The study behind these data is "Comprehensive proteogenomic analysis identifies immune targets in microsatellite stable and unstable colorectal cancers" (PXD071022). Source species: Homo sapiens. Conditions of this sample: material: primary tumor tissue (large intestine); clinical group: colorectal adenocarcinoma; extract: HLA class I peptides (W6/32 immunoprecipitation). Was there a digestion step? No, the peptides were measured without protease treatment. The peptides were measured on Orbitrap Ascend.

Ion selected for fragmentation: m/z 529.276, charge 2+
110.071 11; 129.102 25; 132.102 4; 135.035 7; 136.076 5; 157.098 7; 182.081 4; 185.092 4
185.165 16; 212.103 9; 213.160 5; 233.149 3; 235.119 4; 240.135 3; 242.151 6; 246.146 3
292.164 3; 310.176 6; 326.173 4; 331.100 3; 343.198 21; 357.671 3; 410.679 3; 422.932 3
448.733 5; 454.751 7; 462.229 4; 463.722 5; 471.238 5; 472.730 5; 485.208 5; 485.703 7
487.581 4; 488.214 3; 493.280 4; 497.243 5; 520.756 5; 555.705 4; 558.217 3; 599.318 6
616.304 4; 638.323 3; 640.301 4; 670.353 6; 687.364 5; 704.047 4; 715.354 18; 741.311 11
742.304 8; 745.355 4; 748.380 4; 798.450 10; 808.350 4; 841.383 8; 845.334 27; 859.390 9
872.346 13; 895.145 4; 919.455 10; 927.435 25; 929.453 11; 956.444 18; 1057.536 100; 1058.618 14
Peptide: KYQASHPNL
How sure: 99%
Other candidates: none in contention
Mods: none
Calculated monoisotopic mass: 1056.5352 Da
Share of listed intensity explained: 17%
Taxon: Homo sapiens
Order taken from the database: A4-H6
Annotated peaks:
132.102 y1+
246.146 y2+
343.198 y3+
638.323 y6+
929.453 y8+
292.164 b2+
715.354 b6+
463.722 b8++
326.173 y3-NH3+
748.380 y7-H2O+
520.756 prec-NH3++
110.071 immonium H
136.076 immonium Y